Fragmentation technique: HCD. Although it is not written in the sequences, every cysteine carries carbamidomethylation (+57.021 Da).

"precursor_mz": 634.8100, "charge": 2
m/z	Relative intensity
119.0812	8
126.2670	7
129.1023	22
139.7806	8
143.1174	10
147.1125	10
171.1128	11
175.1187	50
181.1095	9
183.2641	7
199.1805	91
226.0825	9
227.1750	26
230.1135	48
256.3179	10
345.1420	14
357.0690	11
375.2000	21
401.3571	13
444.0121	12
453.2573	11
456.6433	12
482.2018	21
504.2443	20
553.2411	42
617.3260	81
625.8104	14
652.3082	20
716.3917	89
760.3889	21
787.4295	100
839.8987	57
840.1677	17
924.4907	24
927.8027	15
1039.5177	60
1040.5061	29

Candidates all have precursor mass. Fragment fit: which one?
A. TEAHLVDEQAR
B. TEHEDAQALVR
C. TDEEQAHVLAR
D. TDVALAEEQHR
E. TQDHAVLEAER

E
How many b and y ions does each candidate match? 1 for A, 1 for B, 1 for C, 1 for D and 13 for E.

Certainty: 0.90
Peak identities:
- y1, 175.1187
- y3, 375.2000
- y4, 504.2443
- y5, 617.3260
- y6, 716.3917
- y7, 787.4295
- y8, 924.4907
- y9, 1039.5177
- b2, 230.1135
- b3, 345.1420
- b4, 482.2018
- b5, 553.2411
- b6, 652.3082
- p-H2O^2, 625.8104
- int AV-CO, 143.1174
- int AV, 171.1128